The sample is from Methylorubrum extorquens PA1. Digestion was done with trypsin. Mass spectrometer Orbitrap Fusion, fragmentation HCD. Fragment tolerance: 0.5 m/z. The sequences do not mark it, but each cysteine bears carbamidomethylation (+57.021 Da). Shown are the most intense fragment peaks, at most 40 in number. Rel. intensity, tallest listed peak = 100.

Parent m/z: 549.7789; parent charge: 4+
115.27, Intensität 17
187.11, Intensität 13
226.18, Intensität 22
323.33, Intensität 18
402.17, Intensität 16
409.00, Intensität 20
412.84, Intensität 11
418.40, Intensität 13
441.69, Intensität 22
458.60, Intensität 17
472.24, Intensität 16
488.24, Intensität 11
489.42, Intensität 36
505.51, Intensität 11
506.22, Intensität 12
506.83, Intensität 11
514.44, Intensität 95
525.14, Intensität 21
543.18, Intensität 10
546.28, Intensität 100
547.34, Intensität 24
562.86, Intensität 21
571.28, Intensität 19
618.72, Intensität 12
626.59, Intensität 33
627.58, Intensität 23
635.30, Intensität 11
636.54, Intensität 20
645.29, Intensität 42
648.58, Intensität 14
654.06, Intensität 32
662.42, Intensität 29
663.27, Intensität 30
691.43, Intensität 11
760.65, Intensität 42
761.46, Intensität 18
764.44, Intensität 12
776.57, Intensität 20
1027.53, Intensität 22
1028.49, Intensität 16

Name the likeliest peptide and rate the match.
GAAHPHEAQQPQALDVGSLNR
Conf.: 99%

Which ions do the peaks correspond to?
y6^2+ at 323.33 | y3 at 402.17 | b12^3+ at 418.40 | y4-NH3 at 472.24 | y4 at 489.42 | b10-H2O^2+ at 505.51 | b10^2+ at 514.44 | y5 at 546.28 | y5 13C at 547.34 | b11^2+ at 562.86 | b6 at 571.28 | b12^2+ at 626.59 | y6 at 645.29 | b13^2+ at 662.42 | y7 at 760.65 | y7 13C at 761.46 | b15^2+ at 776.57 | b10 at 1027.53 | b10 13C at 1028.49

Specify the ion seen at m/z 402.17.
The m/z 402.17 peak is y3, meaning the last 3 residues (LNR), charge 1+.

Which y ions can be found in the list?
y3, y4, y5, y6 and y7.